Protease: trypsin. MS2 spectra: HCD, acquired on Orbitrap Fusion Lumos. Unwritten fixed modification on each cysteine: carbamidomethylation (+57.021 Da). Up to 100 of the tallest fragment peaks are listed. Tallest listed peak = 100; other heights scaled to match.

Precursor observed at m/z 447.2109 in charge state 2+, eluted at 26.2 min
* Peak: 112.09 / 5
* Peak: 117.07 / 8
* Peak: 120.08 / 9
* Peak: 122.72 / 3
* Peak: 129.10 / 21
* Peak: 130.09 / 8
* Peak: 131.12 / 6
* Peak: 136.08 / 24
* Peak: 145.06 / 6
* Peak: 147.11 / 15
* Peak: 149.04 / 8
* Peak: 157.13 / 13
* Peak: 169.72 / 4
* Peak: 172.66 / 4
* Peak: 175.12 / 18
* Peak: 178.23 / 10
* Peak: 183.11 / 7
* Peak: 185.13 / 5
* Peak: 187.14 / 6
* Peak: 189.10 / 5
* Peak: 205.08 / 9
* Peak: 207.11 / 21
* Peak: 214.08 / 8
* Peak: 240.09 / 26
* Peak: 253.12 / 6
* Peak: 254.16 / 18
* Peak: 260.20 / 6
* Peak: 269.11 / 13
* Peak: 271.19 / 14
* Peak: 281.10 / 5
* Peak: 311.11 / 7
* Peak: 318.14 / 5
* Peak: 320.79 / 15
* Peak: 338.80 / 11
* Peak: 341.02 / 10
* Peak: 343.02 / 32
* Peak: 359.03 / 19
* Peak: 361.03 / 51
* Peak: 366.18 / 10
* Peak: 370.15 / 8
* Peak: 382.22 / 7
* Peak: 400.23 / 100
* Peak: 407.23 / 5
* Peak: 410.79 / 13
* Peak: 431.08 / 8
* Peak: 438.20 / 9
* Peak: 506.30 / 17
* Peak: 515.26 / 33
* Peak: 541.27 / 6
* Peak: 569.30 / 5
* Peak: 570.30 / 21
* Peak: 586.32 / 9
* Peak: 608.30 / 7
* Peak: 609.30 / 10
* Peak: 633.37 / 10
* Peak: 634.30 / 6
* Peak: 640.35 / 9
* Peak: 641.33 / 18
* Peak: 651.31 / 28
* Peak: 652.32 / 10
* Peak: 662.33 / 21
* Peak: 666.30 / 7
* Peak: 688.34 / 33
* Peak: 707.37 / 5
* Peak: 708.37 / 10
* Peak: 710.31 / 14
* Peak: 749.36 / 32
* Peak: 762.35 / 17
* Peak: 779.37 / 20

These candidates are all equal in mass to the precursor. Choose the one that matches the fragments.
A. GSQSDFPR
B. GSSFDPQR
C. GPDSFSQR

The answer is B. The b and y ions that match come to 3 for A, 6 for B and 1 for C.

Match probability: 99%
Ions assigned:
- 175.12: y1
- 400.23: y3
- 515.26: y4
- 662.33: y5
- 749.36: y6
- 145.06: b2
- 366.18: y6-H2O++
- 214.08: b3-H2O
- 117.07: a2
- 438.20: p-H2O++
- 112.09: R-NH3 immonium
- 120.08: F immonium